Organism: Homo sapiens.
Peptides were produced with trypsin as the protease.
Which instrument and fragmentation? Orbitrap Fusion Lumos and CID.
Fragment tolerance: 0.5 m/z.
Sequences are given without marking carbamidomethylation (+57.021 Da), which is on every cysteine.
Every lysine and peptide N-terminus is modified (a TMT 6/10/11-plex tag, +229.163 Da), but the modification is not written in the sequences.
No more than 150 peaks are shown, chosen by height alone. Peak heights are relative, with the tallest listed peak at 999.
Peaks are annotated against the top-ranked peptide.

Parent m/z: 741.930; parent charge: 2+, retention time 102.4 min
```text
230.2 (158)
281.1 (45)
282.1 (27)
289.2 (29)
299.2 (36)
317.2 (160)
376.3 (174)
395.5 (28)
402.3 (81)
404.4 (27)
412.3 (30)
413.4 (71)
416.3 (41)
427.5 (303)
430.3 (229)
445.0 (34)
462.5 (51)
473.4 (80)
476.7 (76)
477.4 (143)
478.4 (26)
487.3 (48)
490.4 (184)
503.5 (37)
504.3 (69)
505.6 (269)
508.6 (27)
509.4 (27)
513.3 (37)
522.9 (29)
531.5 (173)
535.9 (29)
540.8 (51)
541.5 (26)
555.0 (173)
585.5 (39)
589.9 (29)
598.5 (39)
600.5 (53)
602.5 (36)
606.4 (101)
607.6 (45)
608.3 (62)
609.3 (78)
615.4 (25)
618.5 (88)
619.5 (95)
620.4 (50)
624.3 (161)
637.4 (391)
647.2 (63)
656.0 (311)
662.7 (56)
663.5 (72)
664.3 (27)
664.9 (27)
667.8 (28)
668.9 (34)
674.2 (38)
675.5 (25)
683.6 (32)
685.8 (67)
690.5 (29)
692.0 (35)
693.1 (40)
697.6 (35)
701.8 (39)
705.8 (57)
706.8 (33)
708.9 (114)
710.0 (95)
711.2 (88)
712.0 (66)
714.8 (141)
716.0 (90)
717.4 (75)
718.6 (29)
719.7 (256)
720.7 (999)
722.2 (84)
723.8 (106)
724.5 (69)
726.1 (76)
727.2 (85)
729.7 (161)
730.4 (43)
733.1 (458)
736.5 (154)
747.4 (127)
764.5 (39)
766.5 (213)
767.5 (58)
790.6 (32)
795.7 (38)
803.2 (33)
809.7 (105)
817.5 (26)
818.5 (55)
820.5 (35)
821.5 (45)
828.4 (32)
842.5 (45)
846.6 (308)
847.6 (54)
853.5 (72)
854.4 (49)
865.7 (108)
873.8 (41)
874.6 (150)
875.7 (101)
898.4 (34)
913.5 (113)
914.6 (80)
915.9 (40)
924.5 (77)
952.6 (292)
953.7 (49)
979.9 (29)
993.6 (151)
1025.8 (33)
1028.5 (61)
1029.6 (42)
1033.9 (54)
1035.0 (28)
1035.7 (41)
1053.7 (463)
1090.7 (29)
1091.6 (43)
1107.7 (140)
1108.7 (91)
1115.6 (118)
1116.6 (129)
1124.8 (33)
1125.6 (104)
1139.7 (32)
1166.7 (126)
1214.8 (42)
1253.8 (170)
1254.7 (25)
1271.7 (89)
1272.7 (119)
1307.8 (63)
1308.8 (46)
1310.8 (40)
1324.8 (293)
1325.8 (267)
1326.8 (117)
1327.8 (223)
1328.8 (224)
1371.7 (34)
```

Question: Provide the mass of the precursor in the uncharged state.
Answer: Applying (m/z − 1.00728) × 2 yields 1481.845 Da.

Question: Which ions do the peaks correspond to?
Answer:
a1: 289.2
b1: 317.2
y1: 376.3
a2: 402.3
b2-H2O: 412.3
b2: 430.3
y2: 490.4
a3: 503.5
b3-H2O: 513.3
b3: 531.5
b4-H2O: 600.5
b4: 618.5
y3-H2O: 619.5
y3: 637.4
precursor-H2O²⁺: 733.1
y4: 736.5
b5: 747.4
b6: 846.6
y5: 865.7
y6: 952.6
y6+i: 953.7
b7: 993.6
y7-H2O: 1035.7
y7: 1053.7
b8-NH3: 1090.7
b8: 1107.7
b8+i: 1108.7
y8: 1166.7

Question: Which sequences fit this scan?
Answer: SITSEVFNK (99%)

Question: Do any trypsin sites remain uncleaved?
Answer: None.

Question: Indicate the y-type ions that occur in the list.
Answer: y1, y2, y3, y4, y5, y6, y7 and y8.

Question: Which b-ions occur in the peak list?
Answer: b1, b2, b3, b4, b5, b6, b7 and b8.

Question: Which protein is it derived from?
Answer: FACT complex subunit SPT16 (SUPT16H, Q9Y5B9), residues 188 to 196.